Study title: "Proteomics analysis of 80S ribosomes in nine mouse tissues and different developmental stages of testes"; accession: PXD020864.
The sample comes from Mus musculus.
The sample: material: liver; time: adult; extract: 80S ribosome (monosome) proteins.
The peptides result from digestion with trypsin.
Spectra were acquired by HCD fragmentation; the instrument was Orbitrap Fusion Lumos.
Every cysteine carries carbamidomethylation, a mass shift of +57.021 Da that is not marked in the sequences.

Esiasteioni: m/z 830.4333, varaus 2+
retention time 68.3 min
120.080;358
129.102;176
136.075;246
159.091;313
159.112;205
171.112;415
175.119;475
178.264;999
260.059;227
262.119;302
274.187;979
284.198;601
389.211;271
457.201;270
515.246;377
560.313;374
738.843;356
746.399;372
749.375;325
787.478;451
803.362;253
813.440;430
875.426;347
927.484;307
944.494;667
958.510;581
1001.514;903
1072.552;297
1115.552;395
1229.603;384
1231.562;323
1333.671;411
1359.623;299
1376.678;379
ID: GIIFNNGPTWK(carb)DVR (confidence 90%)
Modified residues: carbamylation on K11
Calculated monoisotopic mass: 1658.8529 Da
Precursor error: -0.5 ppm
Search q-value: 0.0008
Precursor neutral mass: 1658.852 Da
Fragment ions:
| m/z | ion |
|---|---|
| 175.119 | y1+ |
| 274.187 | y2+ |
| 389.211 | y3+ |
| 560.313 | y4+ |
| 746.399 | y5+ |
| 944.494 | y7+ |
| 1001.514 | y8+ |
| 1115.552 | y9+ |
| 1229.603 | y10+ |
| 1376.678 | y11+ |
| 171.112 | b2+ |
| 284.198 | b3+ |
| 813.440 | b8+ |
| 927.484 | y7-NH3+ |
| 1359.623 | y11-NH3+ |
| 262.119 | internal FN |
| 120.080 | immonium F |
| 159.091 | immonium W |